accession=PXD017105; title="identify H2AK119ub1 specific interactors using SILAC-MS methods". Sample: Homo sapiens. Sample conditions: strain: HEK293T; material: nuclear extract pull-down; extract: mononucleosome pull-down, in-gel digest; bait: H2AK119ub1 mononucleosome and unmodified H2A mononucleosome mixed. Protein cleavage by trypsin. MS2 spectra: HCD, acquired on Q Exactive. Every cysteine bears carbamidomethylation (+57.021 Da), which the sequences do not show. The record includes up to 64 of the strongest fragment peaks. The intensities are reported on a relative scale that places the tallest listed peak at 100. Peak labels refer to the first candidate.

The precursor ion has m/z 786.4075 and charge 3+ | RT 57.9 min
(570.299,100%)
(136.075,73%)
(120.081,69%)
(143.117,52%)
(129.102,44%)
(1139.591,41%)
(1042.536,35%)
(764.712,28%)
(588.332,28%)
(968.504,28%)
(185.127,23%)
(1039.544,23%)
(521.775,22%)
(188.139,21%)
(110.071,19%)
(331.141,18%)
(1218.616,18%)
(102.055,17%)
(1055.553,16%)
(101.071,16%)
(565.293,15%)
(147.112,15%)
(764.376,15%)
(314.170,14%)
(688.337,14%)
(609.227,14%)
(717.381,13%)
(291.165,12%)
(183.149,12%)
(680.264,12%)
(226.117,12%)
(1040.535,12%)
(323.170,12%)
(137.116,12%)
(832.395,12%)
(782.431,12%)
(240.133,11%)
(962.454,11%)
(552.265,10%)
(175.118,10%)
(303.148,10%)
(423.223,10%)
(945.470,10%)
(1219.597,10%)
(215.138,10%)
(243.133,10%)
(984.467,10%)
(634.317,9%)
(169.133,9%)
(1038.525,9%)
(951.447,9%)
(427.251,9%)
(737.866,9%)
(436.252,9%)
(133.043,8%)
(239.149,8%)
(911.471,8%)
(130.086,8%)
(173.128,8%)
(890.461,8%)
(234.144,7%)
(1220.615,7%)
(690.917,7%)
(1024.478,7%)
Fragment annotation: y1 at 147.112; y2 at 234.144; y3 at 291.165; y6 at 588.332; y7 at 717.381; y8 at 832.395; y10 at 1042.536; y10++ at 521.775; y11 at 1139.591; y11++ at 570.299; b9 at 1055.553; b10 at 1218.616; y1-H2O at 129.102; y1-NH3 at 130.086; b2-H2O at 239.149; b2-NH3 at 240.133; b2-H2O++ at 120.081; b9-NH3 at 1038.525; internal-IE-CO at 215.138; internal-QP at 226.117; internal-IE at 243.133; internal-QPP at 323.170; internal-PPLD at 423.223; internal-PPQI at 436.252; internal-PPLDE at 552.265; internal-PPQIE at 565.293; Q immonium at 101.071; E immonium at 102.055; Y immonium at 136.075
Proposed sequence: KQPPQIESFYPPLDEPSIGSK (almost certain)
Intensity explained: 57%
Bonds covered: 9 of 20
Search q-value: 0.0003
From protein: Nibrin (NBN, O60934)
Location: 188-208
Organism: Homo sapiens
Measured neutral mass: 2356.201 Da
Order taken from the database: K1-F9, P12-L13, P16-I18